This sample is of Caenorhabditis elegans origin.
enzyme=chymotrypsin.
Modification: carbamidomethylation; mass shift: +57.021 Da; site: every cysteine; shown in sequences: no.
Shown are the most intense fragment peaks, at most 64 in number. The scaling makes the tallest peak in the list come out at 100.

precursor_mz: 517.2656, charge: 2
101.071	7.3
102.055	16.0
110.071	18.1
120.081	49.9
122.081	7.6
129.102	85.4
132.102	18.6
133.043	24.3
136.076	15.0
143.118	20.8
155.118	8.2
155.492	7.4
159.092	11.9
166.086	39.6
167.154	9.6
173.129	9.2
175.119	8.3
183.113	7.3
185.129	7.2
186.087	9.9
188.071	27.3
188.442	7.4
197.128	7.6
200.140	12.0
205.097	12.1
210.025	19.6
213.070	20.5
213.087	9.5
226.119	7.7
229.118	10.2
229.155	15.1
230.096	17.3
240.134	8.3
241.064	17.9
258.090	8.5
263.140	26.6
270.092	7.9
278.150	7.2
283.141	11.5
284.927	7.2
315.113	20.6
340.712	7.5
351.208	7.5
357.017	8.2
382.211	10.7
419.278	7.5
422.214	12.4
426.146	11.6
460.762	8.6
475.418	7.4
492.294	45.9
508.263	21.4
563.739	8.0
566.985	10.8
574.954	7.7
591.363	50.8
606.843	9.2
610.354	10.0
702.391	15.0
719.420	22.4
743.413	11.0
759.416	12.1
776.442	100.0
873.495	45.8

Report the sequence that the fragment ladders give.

Since the precursor at m/z 517.2656 has charge 2+, its neutral mass is 1032.517 Da.

The y ladder begins at 19.018 (water plus a proton) and is read from the C-terminus:
y1 166.086: +147.068 = F
y? 492.294: +326.208 = unidentified residues
y? 591.363: +99.069 = V
y? 719.420: +128.057 = Q
y? 776.442: +57.022 = G
y? 873.495: +97.053 = P
How far from the last y ion to MH+? 160.03 = C(+57.02)

b ions, from the N-terminus, starting at a proton (1.007):
b2 258.090: +257.083 = a gap that could be C(+57.02) + P, or E + Q
b3 315.113: +57.023 = G

These singly charged ions give only part of the sequence: CPGQV<gap 326.208>F.

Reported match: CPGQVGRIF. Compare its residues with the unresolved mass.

GRI accounts for the 326.208 gap (calc. 326.207).
Its calculated mass is 1032.517 Da, and the precursor gives 1032.517.

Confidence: confident
Identified fragments:
imm Q: 101.071
imm F: 120.081
a(1): 133.043
y(1): 166.086
int. GQ: 186.087
a(2): 230.096
b(2): 258.090
int. PGQ: 283.141
b(3): 315.113
int. PGQV: 382.211
b(4)-NH3: 426.146
y(4): 492.294
precursor-H2O++: 508.263
y(5): 591.363
y(6)-NH3: 702.391
y(6): 719.420
y(7)-NH3: 759.416
y(7): 776.442
y(8): 873.495